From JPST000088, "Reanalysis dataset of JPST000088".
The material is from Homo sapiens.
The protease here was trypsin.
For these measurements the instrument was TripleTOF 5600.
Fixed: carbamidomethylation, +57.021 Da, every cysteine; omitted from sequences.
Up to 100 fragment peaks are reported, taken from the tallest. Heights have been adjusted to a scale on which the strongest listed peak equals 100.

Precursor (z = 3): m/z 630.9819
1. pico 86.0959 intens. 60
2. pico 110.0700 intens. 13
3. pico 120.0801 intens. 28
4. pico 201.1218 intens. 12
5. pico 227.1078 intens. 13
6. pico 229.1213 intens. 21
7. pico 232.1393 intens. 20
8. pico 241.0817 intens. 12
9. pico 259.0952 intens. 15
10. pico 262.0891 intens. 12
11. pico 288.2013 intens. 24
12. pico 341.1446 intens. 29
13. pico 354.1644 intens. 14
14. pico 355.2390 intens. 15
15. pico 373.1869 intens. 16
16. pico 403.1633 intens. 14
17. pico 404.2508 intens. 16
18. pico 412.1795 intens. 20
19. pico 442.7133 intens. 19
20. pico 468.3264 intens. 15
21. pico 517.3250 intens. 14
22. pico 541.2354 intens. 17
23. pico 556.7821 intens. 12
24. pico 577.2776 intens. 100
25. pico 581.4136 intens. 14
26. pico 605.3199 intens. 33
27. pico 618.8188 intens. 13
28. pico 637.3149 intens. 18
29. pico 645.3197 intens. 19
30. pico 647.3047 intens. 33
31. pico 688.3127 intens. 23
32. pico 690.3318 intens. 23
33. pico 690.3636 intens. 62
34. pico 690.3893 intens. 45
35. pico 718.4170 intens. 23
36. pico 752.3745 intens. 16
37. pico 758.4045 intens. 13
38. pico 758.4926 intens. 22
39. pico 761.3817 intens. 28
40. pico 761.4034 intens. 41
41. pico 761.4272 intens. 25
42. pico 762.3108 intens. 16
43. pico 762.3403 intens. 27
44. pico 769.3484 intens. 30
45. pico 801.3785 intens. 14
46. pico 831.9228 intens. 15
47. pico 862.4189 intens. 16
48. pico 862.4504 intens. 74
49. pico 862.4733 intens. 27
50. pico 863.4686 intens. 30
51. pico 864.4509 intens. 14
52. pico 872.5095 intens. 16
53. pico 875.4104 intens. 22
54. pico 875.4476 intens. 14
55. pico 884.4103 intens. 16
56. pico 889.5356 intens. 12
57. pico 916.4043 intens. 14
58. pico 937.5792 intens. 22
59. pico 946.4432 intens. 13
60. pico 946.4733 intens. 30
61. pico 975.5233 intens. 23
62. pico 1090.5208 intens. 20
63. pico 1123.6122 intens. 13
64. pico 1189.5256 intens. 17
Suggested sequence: IDPENAEFLTALCELR (0.99)
Formula: C82H131N21O28S
Precursor error: +2.4 ppm
Bonds covered: 8 of 15
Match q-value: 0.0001
Protein: Interferon-induced protein with tetratricopeptide repeats 5 (IFIT5, Q13325)
Species: Homo sapiens
Stretches of unproven order: I1-D2, P3-E7, C13-E14, L15-R16
Identified fragments: immonium L/I at 86.0959; immonium F at 120.0801; a2 at 201.1218; b2 at 229.1213; y2 at 288.2013; int(PEN) at 341.1446; y4 at 577.2776; y5 at 690.3636; y6 at 761.4034; b7 at 769.3484; y14^2 at 831.9228; y7 at 862.4504; b8 at 916.4043; y8 at 975.5233